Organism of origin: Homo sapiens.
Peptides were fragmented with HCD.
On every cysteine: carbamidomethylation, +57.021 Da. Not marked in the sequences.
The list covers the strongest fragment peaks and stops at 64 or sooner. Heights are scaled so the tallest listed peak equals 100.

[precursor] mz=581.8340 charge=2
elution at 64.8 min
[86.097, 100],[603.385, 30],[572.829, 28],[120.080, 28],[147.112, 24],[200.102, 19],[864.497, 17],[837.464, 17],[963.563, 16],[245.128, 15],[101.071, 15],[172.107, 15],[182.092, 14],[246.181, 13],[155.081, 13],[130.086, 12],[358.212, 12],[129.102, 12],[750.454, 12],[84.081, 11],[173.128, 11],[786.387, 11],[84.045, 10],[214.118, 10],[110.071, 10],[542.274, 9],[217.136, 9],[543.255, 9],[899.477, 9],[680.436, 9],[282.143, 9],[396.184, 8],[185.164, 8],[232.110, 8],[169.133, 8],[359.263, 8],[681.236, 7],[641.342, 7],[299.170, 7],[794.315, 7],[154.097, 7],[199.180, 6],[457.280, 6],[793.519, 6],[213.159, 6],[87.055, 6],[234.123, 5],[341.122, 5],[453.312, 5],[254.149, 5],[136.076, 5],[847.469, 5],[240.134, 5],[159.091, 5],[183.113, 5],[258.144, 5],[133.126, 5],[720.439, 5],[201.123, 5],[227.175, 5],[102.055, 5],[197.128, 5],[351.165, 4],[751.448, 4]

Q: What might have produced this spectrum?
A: {"QAVNFPFLVK": 0.99}

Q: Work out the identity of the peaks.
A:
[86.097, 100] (immonium L/I),[603.385, 30] (y5),[572.829, 28] (prec-H2O 2+),[120.080, 28] (immonium F),[147.112, 24] (y1),[200.102, 19] (b2),[864.497, 17] (y7),[837.464, 17] (unknown),[963.563, 16] (y8),[245.128, 15] (internal-FP),[101.071, 15] (a1),[172.107, 15] (a2),[182.092, 14] (b2-H2O),[246.181, 13] (y2),[155.081, 13] (unknown),[130.086, 12] (y1-NH3),[358.212, 12] (internal-PFL),[129.102, 12] (y1-H2O),[750.454, 12] (y6),[84.081, 11] (immonium K-NH3),[173.128, 11] (unknown),[786.387, 11] (b7-H2O),[84.045, 10] (immonium Q-NH3),[214.118, 10] (internal-VN),[110.071, 10] (unknown),[542.274, 9] (b5-H2O),[217.136, 9] (unknown),[543.255, 9] (b5-NH3),[899.477, 9] (b8-H2O),[680.436, 9] (unknown),[282.143, 9] (b3-NH3),[396.184, 8] (b4-NH3),[185.164, 8] (internal-LV-CO),[232.110, 8] (unknown),[169.133, 8] (unknown),[359.263, 8] (y3),[681.236, 7] (unknown),[641.342, 7] (unknown),[299.170, 7] (b3),[794.315, 7] (unknown),[154.097, 7] (unknown),[199.180, 6] (unknown),[457.280, 6] (internal-PFLV),[793.519, 6] (unknown),[213.159, 6] (internal-LV),[87.055, 6] (immonium N),[234.123, 5] (unknown),[341.122, 5] (unknown),[453.312, 5] (unknown),[254.149, 5] (unknown),[136.076, 5] (unknown),[847.469, 5] (y7-NH3),[240.134, 5] (unknown),[159.091, 5] (unknown),[183.113, 5] (unknown),[258.144, 5] (unknown),[133.126, 5] (unknown),[720.439, 5] (unknown),[201.123, 5] (unknown),[227.175, 5] (unknown),[102.055, 5] (unknown),[197.128, 5] (unknown),[351.165, 4] (unknown),[751.448, 4] (unknown)

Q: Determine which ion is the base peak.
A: At m/z 86.097 the ion is immonium L/I, which denotes the immonium ion of leucine or isoleucine.

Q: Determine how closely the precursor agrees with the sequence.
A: The calculated m/z is 581.8346, so the error is -1.0 ppm.

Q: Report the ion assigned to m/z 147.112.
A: Peak at m/z 147.112, assigned y1: the last residue (K), charge 1+.

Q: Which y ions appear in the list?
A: y1, y2, y3, y5, y6, y7 and y8.